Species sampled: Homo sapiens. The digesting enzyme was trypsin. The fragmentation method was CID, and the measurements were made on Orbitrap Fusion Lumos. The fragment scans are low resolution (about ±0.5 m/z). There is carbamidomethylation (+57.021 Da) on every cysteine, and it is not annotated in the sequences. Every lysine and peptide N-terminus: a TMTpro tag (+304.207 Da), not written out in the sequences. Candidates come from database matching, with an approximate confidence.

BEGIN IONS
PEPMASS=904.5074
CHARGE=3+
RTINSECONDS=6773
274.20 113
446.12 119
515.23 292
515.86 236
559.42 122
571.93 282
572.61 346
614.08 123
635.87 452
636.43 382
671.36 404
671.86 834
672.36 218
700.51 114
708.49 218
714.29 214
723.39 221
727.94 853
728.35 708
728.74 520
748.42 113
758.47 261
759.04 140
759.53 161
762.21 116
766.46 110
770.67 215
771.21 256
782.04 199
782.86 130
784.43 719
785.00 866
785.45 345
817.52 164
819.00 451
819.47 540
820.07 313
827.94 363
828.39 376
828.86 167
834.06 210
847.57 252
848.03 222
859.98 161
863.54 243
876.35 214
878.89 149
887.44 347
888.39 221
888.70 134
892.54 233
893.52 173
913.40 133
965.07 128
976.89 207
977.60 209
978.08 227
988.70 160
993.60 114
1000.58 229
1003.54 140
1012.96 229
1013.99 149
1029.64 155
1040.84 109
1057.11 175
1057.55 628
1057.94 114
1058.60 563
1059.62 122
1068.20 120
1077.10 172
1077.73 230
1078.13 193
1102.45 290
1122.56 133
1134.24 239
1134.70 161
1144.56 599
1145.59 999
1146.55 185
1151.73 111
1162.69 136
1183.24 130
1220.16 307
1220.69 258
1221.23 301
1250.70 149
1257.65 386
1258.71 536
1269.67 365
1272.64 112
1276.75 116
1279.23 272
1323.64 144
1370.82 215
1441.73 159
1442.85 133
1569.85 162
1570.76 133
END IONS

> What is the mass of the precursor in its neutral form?
With 1.00728 as the proton mass, (m/z − 1.00728) × 3 = 2710.500 Da.

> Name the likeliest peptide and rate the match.
1) FGAQLAHIQALISGIEAQLGDVR - near certain, 99%

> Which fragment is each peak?
274.20 [y2] | 446.12 [y4] | 559.42 [y5] | 758.47 [y7] | 887.44 [y8] | 1000.58 [y9] | 1057.55 [y10] | 1144.56 [y11] | 572.61 [y11²⁺] | 1257.65 [y12] | 1370.82 [y13] | 1441.73 [y14] | 1569.85 [y15] | 1102.45 [y21²⁺] | 708.49 [b4] | 892.54 [b6] | 1029.64 [b7] | 515.23 [b7²⁺] | 571.93 [b8²⁺] | 635.87 [b9²⁺] | 671.86 [b10²⁺] | 727.94 [b11²⁺] | 784.43 [b12²⁺] | 828.39 [b13²⁺] | 913.40 [b15²⁺] | 977.60 [b16²⁺] | 1012.96 [b17²⁺] | 1077.10 [b18²⁺] | 1220.16 [b21²⁺] | 1269.67 [b22²⁺] | 1323.64 [b10-H2O] | 819.00 [b13-H2O²⁺] | 1068.20 [b18-H2O²⁺] | 888.39 [y8 iso1] | 1442.85 [y14 iso1] | 1570.76 [y15 iso1]

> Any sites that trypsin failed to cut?
It has none.

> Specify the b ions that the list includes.
b4, b6, b7, b8, b9, b10, b11, b12, b13, b15, b16, b17, b18, b21 and b22.

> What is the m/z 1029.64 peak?
Assignment for m/z 1029.64: b7, i.e. the first 7 residues (FGAQLAH), charge 1+.